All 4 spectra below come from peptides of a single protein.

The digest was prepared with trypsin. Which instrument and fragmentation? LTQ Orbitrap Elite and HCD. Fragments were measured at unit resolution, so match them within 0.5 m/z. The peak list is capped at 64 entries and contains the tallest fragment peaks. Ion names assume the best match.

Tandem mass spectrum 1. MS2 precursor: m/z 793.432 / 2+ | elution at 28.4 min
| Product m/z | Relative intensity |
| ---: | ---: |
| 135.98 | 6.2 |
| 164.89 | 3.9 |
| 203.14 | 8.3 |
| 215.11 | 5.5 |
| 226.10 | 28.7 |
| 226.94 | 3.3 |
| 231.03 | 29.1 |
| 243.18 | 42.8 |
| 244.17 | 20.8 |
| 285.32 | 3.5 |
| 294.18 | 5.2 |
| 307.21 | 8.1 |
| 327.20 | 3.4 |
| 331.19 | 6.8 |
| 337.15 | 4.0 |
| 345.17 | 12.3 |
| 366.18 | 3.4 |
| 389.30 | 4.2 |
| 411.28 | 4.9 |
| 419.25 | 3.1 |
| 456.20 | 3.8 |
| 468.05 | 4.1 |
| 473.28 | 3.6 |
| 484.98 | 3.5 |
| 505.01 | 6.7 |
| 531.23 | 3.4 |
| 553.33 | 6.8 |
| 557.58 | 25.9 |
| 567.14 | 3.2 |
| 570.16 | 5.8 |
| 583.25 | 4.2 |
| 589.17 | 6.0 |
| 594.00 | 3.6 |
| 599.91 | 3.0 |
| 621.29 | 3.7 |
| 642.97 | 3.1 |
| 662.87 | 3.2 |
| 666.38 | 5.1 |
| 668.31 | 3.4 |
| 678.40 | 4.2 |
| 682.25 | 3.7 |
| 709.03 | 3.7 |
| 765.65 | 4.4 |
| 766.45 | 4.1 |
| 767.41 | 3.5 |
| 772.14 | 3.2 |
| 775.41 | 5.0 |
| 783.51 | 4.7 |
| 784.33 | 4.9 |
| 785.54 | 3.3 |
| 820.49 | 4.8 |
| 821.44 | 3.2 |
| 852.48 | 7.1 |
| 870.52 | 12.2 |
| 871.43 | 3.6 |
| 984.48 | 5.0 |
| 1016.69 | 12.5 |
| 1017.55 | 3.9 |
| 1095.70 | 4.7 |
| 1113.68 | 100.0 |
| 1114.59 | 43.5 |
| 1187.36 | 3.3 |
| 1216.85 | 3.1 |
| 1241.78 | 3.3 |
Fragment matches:
331.19,y3
531.23,y5
678.40,y6
1016.69,y10
1113.68,y11
557.58,y11²⁺
1241.78,y12
231.03,b2
345.17,b3
473.28,b4
570.16,b5
226.10,y2-H2O
1095.70,y11-H2O
327.20,b3-H2O
456.20,b4-NH3
553.33,b5-NH3
203.14,a2
1017.55,y10 13C
1114.59,y11 13C
Assignment: TENKPPVAAFTVSPK
Confidence: 99%
Next best: n/a

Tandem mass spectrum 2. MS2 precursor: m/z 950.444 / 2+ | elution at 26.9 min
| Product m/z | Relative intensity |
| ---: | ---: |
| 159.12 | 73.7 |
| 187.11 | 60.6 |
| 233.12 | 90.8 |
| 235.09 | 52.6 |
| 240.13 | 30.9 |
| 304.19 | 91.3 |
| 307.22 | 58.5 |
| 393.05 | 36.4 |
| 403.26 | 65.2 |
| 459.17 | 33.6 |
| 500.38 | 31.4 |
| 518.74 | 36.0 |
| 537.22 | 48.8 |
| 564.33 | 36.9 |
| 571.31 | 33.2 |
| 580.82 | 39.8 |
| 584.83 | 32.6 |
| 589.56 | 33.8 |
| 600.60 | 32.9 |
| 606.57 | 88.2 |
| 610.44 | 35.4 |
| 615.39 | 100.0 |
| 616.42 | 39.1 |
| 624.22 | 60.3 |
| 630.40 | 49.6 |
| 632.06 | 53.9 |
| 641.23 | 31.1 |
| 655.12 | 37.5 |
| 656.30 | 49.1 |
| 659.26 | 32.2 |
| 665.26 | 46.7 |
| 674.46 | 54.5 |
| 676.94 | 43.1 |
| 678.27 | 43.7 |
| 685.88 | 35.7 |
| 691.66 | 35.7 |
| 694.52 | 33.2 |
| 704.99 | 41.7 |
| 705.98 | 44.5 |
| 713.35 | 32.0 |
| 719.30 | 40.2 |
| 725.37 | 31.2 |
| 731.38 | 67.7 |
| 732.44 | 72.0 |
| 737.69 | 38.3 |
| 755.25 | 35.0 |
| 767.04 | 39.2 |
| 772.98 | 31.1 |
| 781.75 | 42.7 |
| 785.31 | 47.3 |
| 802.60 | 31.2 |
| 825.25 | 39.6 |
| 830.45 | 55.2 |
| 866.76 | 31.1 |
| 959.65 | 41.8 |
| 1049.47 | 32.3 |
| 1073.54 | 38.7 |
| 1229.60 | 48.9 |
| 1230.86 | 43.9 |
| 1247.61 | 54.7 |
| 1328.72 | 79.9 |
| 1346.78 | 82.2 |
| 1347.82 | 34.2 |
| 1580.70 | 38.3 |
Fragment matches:
233.12,y2
731.38,b7
830.45,b8
1073.54,b10
1247.61,b12
1346.78,b13
1580.70,b15
713.35,b7-H2O
1229.60,b12-H2O
1347.82,b13 13C
Assignment: VKAETSDVENSSVYASVD
Confidence: 99%
Next best: n/a

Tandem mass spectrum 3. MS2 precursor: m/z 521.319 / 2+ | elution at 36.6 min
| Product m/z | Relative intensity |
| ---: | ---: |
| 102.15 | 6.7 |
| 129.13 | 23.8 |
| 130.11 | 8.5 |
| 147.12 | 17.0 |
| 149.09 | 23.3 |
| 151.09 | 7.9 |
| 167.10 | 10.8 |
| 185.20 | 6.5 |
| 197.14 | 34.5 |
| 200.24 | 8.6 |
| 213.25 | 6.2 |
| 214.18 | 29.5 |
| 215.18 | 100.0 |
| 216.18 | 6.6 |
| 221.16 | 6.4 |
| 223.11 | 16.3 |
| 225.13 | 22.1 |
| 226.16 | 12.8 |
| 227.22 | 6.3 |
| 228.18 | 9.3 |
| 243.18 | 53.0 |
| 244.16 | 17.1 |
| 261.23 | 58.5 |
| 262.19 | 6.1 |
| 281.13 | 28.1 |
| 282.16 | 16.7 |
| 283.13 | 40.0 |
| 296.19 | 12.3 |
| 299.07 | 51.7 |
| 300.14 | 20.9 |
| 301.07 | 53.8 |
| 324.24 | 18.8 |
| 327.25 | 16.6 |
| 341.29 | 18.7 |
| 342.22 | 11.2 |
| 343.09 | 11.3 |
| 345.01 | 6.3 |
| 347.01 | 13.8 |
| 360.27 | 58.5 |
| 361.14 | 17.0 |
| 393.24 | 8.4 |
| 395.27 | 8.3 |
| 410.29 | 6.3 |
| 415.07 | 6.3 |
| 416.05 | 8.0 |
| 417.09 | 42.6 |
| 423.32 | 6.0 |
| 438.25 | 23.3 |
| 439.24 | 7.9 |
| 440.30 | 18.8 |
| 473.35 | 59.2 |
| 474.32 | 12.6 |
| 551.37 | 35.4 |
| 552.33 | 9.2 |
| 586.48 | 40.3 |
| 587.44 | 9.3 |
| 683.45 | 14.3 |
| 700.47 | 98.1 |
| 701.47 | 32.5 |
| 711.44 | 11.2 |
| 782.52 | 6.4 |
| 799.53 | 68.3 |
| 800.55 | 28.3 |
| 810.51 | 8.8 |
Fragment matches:
147.12,y1
261.23,y2
360.27,y3
473.35,y4
586.48,y5
700.47,y6
799.53,y7
243.18,b2
129.13,y1-H2O
683.45,y6-NH3
782.52,y7-NH3
225.13,b2-H2O
324.24,b3-H2O
438.25,b4-H2O
551.37,b5-H2O
102.15,a1
215.18,a2
361.14,y3 13C
474.32,y4 13C
587.44,y5 13C
701.47,y6 13C
800.55,y7 13C
Assignment: ELVNLLVNK
Confidence: 99%
Next best: n/a

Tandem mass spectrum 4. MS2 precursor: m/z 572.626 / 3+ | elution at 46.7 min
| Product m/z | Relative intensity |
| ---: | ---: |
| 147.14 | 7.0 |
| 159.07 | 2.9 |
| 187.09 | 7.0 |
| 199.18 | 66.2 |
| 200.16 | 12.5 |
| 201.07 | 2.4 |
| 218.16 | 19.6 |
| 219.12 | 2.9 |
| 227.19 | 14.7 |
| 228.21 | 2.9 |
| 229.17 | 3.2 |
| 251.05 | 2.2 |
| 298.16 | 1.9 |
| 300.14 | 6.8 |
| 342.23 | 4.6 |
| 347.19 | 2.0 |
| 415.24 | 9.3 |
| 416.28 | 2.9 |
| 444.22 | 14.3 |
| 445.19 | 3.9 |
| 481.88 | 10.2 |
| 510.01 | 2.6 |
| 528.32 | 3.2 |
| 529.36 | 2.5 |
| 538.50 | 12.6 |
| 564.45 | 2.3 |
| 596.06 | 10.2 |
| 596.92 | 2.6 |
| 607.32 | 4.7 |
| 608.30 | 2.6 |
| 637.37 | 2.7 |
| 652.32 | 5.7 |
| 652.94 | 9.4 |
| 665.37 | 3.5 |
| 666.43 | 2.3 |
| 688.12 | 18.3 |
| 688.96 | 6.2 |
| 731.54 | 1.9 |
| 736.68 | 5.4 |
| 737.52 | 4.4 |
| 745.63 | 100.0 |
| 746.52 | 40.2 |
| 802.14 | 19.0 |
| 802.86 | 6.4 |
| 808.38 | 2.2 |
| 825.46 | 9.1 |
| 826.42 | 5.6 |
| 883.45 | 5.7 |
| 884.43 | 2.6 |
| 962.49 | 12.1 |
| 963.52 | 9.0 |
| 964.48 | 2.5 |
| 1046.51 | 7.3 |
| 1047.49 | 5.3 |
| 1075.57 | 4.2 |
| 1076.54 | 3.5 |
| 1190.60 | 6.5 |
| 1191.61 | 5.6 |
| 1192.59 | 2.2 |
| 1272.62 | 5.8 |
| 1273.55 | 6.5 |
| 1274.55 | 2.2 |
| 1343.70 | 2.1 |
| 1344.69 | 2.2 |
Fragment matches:
147.14,y1
218.16,y2
347.19,y3
444.22,y4
607.32,y5
825.46,y6
962.49,y7
481.88,y7²⁺
1075.57,y8
538.50,y8²⁺
1190.60,y9
596.06,y9²⁺
652.32,y10²⁺
688.12,y11²⁺
745.63,y12²⁺
802.14,y13²⁺
227.19,b2
342.23,b3
1272.62,b10
808.38,y6-NH3
199.18,a2
445.19,y4 13C
826.42,y6 13C
963.52,y7 13C
1076.54,y8 13C
1191.61,y9 13C
Assignment: LIDALDLHW[Dioxidation]YPEAK
Confidence: 90%
Next best: n/a

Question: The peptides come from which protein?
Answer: cellulase (Ccel_0429, B8I5Z5, Ruminiclostridium cellulolyticum).

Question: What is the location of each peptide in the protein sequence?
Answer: ELVNLLVNK (189-197), LIDALDLHWYPEAK (305-318), VKAETSDVENSSVYASVD (449-466), TENKPPVAAFTVSPK (615-629).

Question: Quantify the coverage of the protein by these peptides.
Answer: 56 of the 861 residues, or 7%.